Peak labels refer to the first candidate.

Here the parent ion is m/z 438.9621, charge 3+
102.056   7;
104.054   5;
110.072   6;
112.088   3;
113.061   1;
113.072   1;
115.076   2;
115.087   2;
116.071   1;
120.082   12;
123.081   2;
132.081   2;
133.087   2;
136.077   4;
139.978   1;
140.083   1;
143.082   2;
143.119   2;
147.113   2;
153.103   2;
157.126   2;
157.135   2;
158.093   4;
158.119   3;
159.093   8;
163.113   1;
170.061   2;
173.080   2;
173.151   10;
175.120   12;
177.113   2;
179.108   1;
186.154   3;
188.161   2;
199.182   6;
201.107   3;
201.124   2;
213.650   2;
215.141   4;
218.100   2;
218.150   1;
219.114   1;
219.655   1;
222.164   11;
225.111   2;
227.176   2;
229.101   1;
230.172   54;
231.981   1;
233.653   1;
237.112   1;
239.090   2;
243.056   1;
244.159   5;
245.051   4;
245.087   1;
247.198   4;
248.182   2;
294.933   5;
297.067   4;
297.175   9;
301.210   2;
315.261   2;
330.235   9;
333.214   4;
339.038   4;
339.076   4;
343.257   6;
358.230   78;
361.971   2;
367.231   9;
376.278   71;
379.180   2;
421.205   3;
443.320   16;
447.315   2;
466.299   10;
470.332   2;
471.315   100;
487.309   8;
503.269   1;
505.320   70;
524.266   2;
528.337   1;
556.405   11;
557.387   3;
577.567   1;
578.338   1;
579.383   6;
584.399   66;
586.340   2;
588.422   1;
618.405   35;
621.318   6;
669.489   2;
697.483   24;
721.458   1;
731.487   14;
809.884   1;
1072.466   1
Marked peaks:
| m/z | ion |
|---|---|
| 376.28 | y(1) +K[TMT6plex] |
| 505.32 | y(2) +E |
| 618.41 | y(3) +L |
| 731.49 | y(4) +L |
| 358.23 | b(1) +[TMT6plex]-Q |
| 471.32 | b(2) +I |
| 584.40 | b(3) +I |
| 697.48 | b(4) +L |
| 487.31 | y(2)-H2O |
| 244.16 | y(2)-H2O++ |
| 470.33 | y(6)-H2O++ |
| 330.24 | a(1) |
| 443.32 | a(2) |
| 556.41 | a(3) |
| 669.49 | a(4) |
| 199.18 | int. II-CO |
| 227.18 | int. II |
| 102.06 | immonium E |
| 230.17 | intact tag |
Proposed peptide: [TMT6plex]-QIILLEK[TMT6plex]
Est. probability: 0.99
Could also be: -
PTMs: a TMT 6/10/11-plex tag on the N-terminus and a TMT 6/10/11-plex tag on K7
Monoisotopic mass: 1313.8688 Da
Matched intensity: 69%
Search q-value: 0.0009
Species: Cupriavidus necator
Neutral mass: 1313.864 Da

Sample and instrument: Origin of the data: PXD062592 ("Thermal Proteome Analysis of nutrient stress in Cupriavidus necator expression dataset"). The analysed material came from Cupriavidus necator H16. Conditions of this sample: strain: H16; material: cells. Digestion: trypsin. MS used: Q Exactive. Processing: isotope clusters collapsed and converted to charge 1; other peaks left as measured.